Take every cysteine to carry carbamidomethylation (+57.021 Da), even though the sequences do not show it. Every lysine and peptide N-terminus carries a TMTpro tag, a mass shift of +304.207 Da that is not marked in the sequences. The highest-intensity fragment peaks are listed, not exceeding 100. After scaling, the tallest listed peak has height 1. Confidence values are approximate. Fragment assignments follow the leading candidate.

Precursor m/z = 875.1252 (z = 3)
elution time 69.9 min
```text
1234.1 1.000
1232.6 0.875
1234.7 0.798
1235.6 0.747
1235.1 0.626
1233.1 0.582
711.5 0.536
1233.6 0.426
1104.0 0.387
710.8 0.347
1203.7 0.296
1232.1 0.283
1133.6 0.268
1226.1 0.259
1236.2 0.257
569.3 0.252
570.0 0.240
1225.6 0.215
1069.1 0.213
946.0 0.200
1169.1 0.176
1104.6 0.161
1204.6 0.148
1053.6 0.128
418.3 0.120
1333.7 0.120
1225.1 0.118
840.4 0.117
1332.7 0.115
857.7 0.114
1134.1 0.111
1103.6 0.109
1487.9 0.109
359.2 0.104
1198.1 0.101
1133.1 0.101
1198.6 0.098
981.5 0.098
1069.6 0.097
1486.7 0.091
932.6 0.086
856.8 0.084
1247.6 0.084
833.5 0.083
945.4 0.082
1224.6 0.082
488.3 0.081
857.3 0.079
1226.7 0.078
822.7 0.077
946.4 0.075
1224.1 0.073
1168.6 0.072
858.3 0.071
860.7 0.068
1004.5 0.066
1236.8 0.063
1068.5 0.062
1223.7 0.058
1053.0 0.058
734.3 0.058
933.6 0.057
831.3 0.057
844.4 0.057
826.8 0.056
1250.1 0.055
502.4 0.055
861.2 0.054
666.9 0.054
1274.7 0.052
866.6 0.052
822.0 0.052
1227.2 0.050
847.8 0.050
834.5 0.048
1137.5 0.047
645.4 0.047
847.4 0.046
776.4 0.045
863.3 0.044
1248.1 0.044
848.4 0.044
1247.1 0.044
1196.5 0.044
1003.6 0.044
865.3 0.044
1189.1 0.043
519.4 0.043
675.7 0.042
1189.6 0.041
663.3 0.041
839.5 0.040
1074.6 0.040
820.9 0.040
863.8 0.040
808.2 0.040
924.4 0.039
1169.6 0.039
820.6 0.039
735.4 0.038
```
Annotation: {"y3 +ALR": 359.2, "y4 +E": 488.3, "y8": 981.5, "y9 +R": 1137.5, "y9^2": 569.3, "y12^2 +APD": 710.8, "y17^2": 924.4, "y20^2 +GSL": 1053.0, "y21^2 +T": 1103.6, "b1 +L": 418.3, "b2 +T": 519.4, "b4 +GS": 663.3, "b5 +L": 776.4, "b6 +G": 833.5, "b7 +V": 932.6, "b8 +A": 1003.6, "b9 +A": 1074.6, "b10 +E": 1203.7, "b11 +A": 1274.7, "b13 +PD": 1486.7, "b14^2 +R": 822.0, "b18^2": 1068.5, "b19^2 +E": 1133.1, "b20^2 +A": 1168.6, "b21^2 +L": 1225.6, "b4-H2O": 645.4, "b6 isotope": 834.5, "b7 isotope": 933.6, "b10 isotope": 1204.6}
Proposed peptide: LTGSLGVAAEAPDRYSNEEALR - near certain
Calculated monoisotopic mass: 2622.3574 Da
Mass error: -1.4 ppm
Bonds covered: 16 of 21
Protein: Regulatory protein (KY5_5875c, A0A291QHH1)
Residues: 397-418
Protein's organism: Streptomyces formicae
Precursor neutral mass: 2622.354 Da
Order not fixed by the main ion series: G3-S4, P12-D13, Y15-E18

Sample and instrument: Species of origin: Streptomyces formicae. Proteolysis was carried out with trypsin. The spectra come from Orbitrap Eclipse, and fragmentation was by CID. MS2 resolution: low (0.5 m/z tolerance).